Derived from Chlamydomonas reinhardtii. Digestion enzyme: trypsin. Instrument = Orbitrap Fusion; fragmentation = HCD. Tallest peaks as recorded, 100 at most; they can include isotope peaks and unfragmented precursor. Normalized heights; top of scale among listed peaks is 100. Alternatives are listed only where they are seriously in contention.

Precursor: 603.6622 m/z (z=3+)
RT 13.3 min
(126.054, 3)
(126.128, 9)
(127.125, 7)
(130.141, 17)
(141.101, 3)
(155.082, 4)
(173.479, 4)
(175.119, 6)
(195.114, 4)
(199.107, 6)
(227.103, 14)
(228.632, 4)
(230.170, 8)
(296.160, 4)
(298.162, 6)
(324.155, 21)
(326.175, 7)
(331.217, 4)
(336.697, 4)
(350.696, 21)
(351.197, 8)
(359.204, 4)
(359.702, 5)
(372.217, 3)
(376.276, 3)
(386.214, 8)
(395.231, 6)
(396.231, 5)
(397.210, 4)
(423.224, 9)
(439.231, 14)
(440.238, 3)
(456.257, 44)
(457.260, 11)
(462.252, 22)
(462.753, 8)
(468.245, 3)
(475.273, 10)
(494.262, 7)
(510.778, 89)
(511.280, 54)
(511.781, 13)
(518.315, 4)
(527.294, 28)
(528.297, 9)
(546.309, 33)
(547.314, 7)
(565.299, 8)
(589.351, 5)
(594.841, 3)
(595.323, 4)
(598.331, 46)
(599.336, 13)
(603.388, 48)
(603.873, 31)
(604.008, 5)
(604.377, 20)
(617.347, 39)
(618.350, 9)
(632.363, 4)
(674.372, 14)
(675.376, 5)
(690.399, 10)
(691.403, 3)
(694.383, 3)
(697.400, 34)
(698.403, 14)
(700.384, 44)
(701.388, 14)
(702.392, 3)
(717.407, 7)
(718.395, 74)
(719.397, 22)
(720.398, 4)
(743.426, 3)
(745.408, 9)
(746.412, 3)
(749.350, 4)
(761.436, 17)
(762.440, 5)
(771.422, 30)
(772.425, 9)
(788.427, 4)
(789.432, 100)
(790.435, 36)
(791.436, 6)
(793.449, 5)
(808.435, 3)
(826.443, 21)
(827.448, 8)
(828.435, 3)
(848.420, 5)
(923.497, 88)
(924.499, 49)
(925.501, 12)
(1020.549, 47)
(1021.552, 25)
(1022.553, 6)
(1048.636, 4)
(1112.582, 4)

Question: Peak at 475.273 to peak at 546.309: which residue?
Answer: The peaks are 71.036 apart, matching alanine (A) with residue mass 71.037.

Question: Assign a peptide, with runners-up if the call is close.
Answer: (tmt)-TGSAATAPPEVAAPPSR, 99%

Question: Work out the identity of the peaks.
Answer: y1 175.119 | y3 359.204 | y4 456.257 | y4 2+ 228.632 | y5 527.294 | y6 598.331 | y7 697.400 | y8 826.443 | y9 923.497 | y9 2+ 462.252 | y10 1020.549 | y10 2+ 510.778 | b1 331.217 | b3 475.273 | b4 546.309 | b5 617.347 | b6 718.395 | b7 789.432 | b10 1112.582 | y4-NH3 439.231 | y8-H2O 808.435 | b6-H2O 700.384 | b7-H2O 771.422 | a4 518.315 | a5 589.351 | a6 690.399 | a7 761.436 | int PP 195.114 | int PE-CO 199.107 | int PE 227.103 | int PPE 324.155 | int PEVA 397.210 | int PPEV 423.224 | int PEVAA 468.245 | int PPEVA 494.262 | int PPEVAA 565.299 | whole tag 230.170 | reporter 126.128 | reporter 127.125 | reporter 130.141 | y4-NH3 isotope 440.238 | y4 isotope 457.260 | y9 2+ isotope 462.753 | y10 2+ isotope 511.280 | y10 2+ 2nd isotope 511.781 | y5 isotope 528.297 | b4 isotope 547.314 | y6 isotope 599.336 | b5 isotope 618.350 | a6 isotope 691.403 | y7 isotope 698.403 | b6-H2O isotope 701.388 | b6-H2O 2nd isotope 702.392 | b6 isotope 719.397 | b6 2nd isotope 720.398 | a7 isotope 762.440 | b7-H2O isotope 772.425 | b7 isotope 790.435 | b7 2nd isotope 791.436 | y8 isotope 827.448 | y9 isotope 924.499 | y9 2nd isotope 925.501 | y10 isotope 1021.552 | y10 2nd isotope 1022.553

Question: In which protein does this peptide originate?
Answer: ABC transporter domain-containing protein (CHLRE_05g241350v5, A0A2K3DT81), residues 1513 to 1529.